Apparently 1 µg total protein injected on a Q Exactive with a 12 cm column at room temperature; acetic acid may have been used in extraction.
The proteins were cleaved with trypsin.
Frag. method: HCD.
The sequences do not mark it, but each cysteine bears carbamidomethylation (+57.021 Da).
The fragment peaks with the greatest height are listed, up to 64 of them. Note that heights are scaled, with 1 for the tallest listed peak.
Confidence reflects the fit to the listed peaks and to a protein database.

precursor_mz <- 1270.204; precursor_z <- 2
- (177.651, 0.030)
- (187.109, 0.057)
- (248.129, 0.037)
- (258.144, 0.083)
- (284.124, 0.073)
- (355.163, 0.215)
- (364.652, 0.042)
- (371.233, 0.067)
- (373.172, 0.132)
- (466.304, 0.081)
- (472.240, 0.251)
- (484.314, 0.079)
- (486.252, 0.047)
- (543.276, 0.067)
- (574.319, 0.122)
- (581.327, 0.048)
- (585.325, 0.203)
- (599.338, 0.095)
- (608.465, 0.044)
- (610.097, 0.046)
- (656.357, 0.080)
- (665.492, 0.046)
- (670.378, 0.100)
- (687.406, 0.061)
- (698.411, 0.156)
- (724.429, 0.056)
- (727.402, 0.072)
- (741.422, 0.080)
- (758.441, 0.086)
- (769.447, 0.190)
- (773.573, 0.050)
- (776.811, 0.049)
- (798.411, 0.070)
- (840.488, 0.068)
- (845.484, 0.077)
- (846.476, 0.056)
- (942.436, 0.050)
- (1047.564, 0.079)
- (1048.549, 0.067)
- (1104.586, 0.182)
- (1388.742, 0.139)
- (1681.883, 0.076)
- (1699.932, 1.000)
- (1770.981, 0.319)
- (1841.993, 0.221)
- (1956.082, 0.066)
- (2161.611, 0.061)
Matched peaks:
y5+ 574.319
y6+ +L 687.406
y7+ +A 758.441
y8+ +S 845.484
y10+ +TT 1047.564
y11+ +G 1104.586
y14+ +GNL 1388.742
y17+ +PTL 1699.932
y18+ +A 1770.981
y19+ +A 1841.993
b4+ 373.172
b5+ +V 472.240
b6+ +L 585.325
b7+ +L 698.411
b8+ +A 769.447
b9+ +A 840.488
y6-NH3+ 670.378
y7-NH3+ 741.422
b3-H2O+ 284.124
b4-H2O+ 355.163
a2+ 187.109
int. VSA 258.144
Top hit: DVSAVLLAAPTLGNLGTTSALLEQGK
How sure: 0.99
Formula: C111H191N29O38; Explained intensity: 72%; Measured neutral mass: 2538.393 Da; Stretches of unproven order: D1-A4, P10-L12, G13-L15, L22-K26